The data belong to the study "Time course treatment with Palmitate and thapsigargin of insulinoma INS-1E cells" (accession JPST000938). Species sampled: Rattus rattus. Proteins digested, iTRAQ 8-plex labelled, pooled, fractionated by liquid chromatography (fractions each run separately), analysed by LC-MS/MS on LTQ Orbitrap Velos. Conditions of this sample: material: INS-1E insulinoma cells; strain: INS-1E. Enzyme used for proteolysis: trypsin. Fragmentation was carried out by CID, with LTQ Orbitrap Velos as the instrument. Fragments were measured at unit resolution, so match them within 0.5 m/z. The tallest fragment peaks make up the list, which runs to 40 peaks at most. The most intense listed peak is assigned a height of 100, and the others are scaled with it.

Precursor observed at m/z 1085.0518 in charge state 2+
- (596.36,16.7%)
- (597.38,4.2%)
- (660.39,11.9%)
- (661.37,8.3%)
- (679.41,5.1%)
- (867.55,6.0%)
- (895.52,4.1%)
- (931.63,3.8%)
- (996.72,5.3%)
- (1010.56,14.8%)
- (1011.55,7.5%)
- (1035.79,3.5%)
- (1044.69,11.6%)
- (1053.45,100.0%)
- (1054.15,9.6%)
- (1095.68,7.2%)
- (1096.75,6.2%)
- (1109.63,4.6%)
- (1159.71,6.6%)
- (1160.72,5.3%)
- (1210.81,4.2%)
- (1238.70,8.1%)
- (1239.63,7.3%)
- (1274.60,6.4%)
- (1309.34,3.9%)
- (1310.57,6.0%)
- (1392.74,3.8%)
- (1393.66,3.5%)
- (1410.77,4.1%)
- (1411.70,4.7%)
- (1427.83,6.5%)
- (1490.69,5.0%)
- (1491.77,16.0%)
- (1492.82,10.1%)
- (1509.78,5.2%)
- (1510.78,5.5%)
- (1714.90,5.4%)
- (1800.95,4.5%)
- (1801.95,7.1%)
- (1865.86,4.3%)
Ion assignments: {"y5": 660.39, "y8": 931.63, "y10": 1159.71, "y11": 1274.60, "y13": 1490.69, "b4": 679.41, "b6": 895.52, "b7": 1010.56, "b8": 1109.63, "b9": 1238.70, "b11": 1410.77, "b12": 1509.78, "b11-H2O": 1392.74, "b12-H2O": 1491.77, "a6": 867.55, "b7 13C": 1011.55, "y10 13C": 1160.72, "b9 13C": 1239.63, "b11-H2O 13C": 1393.66, "b12-H2O 13C": 1492.82, "b12 13C": 1510.78}
Proposed peptide: [iTRAQ8plex]-SSTVSEDVEATVPM[Oxidation]LQR
Confidence in the match: 0.99
Modified residues: an iTRAQ 8-plex tag on the N-terminus and oxidation on M14; Chemical formula: C83[13C]7H153N24[15N]O34S; Calculated monoisotopic mass: 2168.0938 Da; Mass error: -2.2 ppm; Matched intensity: 40%; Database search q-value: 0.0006; Protein match: Volume-regulated anion channel subunit LRRC8A (Lrrc8a, Q4V8I7); Protein positions: 198-214; Observed mass: 2168.089 Da